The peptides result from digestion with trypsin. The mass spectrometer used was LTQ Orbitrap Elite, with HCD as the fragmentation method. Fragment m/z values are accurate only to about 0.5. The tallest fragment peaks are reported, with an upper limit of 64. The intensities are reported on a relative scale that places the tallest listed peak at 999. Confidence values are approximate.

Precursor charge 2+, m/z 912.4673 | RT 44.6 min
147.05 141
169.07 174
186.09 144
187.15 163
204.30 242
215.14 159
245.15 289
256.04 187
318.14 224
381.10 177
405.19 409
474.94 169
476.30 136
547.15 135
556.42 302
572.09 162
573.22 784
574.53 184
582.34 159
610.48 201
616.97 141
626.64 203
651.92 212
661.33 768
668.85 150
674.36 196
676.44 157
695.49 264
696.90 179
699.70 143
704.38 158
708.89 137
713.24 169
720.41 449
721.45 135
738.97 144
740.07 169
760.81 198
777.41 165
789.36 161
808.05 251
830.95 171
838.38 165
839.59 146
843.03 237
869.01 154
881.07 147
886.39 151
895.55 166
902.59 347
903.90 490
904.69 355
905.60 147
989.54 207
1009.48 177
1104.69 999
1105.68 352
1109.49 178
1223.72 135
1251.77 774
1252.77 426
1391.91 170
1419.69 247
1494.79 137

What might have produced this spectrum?
RYLLDQISDFPASNGK
ID confidence: confident, 99%

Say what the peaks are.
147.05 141 y1
169.07 174 none
186.09 144 y2-H2O
187.15 163 y2-NH3
204.30 242 none
215.14 159 none
245.15 289 none
256.04 187 none
318.14 224 y3
381.10 177 none
405.19 409 y4
474.94 169 none
476.30 136 y5
547.15 135 none
556.42 302 none
572.09 162 none
573.22 784 y6
574.53 184 none
582.34 159 y11++
610.48 201 none
616.97 141 none
626.64 203 none
651.92 212 none
661.33 768 b5
668.85 150 none
674.36 196 none
676.44 157 none
695.49 264 none
696.90 179 none
699.70 143 none
704.38 158 none
708.89 137 none
713.24 169 none
720.41 449 y7
721.45 135 y7 isotope
738.97 144 none
740.07 169 none
760.81 198 none
777.41 165 none
789.36 161 b6
808.05 251 none
830.95 171 none
838.38 165 none
839.59 146 none
843.03 237 none
869.01 154 none
881.07 147 none
886.39 151 none
895.55 166 none
902.59 347 b7
903.90 490 precursor-H2O++
904.69 355 none
905.60 147 none
989.54 207 b8
1009.48 177 none
1104.69 999 b9
1105.68 352 b9 isotope
1109.49 178 none
1223.72 135 none
1251.77 774 b10
1252.77 426 b10 isotope
1391.91 170 none
1419.69 247 b12
1494.79 137 none

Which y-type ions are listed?
y1, y3, y4, y5, y6, y7 and y11.

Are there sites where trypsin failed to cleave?
1 found, after R1.

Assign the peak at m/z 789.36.
The annotation at m/z 789.36 is b6, which stands for the first 6 residues (RYLLDQ), charge 1+.